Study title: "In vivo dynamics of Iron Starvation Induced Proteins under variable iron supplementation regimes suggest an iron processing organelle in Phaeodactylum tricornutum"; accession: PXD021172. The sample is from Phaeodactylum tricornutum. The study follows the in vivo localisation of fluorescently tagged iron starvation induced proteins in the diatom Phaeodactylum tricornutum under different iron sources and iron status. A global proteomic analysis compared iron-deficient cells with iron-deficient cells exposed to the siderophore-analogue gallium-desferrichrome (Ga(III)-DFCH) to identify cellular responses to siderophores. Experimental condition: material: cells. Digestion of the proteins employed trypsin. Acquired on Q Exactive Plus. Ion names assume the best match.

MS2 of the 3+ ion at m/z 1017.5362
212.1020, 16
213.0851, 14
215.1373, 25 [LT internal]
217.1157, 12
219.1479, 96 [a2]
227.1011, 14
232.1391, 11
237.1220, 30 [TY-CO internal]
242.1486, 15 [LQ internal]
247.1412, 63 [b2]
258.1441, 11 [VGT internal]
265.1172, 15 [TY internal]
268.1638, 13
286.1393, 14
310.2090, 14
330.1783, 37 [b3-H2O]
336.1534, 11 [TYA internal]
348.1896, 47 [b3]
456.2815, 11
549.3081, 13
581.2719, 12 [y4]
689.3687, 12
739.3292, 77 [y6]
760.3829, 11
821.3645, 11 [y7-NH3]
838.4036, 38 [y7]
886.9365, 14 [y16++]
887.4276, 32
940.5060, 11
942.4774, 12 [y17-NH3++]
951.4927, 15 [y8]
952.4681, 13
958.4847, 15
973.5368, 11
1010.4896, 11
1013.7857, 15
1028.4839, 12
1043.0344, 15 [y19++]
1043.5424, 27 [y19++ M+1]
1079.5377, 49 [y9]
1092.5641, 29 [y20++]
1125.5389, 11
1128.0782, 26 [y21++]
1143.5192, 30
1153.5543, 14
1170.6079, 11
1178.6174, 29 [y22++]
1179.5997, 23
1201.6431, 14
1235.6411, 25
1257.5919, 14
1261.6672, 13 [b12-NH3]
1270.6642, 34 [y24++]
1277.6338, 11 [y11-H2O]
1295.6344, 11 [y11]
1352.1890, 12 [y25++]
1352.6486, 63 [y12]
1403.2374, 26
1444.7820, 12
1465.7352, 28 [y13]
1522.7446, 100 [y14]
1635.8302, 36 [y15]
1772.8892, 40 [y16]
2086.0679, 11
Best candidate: FVTYALTAVALQHLGLGTDQLVGTYGE(+57.02)R
Probability correct: 55%
Not ruled out: other (45%)
Precursor neutral mass: 3049.587 Da